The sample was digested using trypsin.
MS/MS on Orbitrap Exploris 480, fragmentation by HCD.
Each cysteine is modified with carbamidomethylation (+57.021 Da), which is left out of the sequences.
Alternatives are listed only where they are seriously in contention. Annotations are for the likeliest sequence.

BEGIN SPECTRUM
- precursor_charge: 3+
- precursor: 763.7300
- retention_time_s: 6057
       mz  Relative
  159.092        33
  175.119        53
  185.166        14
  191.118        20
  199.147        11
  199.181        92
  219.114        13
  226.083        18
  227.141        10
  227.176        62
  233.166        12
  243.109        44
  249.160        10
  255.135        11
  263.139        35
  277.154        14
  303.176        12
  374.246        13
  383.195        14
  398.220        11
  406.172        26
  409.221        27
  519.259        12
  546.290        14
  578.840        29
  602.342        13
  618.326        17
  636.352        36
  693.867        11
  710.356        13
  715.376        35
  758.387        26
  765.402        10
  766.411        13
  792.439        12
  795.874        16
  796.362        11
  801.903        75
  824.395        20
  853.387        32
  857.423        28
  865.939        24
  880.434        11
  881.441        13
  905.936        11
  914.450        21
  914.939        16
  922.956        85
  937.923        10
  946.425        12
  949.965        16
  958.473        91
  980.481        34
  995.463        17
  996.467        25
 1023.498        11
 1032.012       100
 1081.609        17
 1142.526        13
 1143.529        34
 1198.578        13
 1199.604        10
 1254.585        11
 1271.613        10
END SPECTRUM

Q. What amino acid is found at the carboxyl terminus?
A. The residue is arginine (R).

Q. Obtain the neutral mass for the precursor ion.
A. The expression (m/z − 1.00728) × 3 evaluates to 2288.168 Da.

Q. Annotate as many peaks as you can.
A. y1 175.12; int FA-CO 191.12; a2 199.18; int FA 219.11; b2 227.18; int NQ 243.11; b3 374.25; y4 546.29; y9^2 578.84; y10^2 636.35; y11^2 693.87; y12^2 758.39; y13^2 801.90; y14-NH3^2 857.42; y14^2 865.94; y15-NH3^2 914.45; y15^2 922.96; y16-NH3^2 949.97; y16^2 958.47; y17-NH3^2 1023.50; y17^2 1032.01

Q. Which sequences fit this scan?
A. LLFANQSEDDILLRDELER
Probability: 99%